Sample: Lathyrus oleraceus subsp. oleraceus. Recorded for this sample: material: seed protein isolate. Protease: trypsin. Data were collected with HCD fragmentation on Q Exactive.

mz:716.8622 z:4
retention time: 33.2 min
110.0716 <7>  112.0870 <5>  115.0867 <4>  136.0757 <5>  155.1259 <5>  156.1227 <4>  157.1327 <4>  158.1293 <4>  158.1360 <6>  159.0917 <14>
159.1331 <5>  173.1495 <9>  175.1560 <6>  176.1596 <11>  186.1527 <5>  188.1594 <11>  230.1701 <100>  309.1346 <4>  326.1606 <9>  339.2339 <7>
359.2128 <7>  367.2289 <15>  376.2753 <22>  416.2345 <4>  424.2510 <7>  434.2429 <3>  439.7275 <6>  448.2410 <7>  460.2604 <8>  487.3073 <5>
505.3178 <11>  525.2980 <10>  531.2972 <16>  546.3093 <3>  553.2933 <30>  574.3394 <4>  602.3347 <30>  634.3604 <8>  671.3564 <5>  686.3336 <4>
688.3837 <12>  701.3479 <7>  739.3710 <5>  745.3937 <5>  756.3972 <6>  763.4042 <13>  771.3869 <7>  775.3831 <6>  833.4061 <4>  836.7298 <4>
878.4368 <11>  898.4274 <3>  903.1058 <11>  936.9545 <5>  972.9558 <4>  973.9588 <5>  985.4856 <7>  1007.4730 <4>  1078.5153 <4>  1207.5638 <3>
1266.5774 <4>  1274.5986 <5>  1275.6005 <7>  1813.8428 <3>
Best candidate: [TMT6plex]-HGEWRPSYEK[TMT6plex]EEDEEEK[TMT6plex]
ID confidence: very high, 99%
Other candidates: none
Mods: a TMT 6/10/11-plex tag on the N-terminus, a TMT 6/10/11-plex tag on K10 and a TMT 6/10/11-plex tag on K17
Intensity explained: 57%
Observed mass: 2863.420 Da
Stretches of unproven order: S7-E9, K10-E11
Marked peaks:
230.17 intact tag
553.29 b3
376.28 y1
367.23 b1
159.09 W immonium
763.40 y4
505.32 y2
878.44 y5
525.30 a3
634.36 y3
701.35 b13^3
424.25 b2
339.23 a1
448.24 b5^2
985.49 y12^2
110.07 H immonium
771.39 y14^3
136.08 Y immonium
936.95 y11^2
487.31 y2-H2O
745.39 y4-H2O
739.37 b4
112.09 R-NH3 immonium
1007.47 y6
686.33 b9^2
833.41 y16^3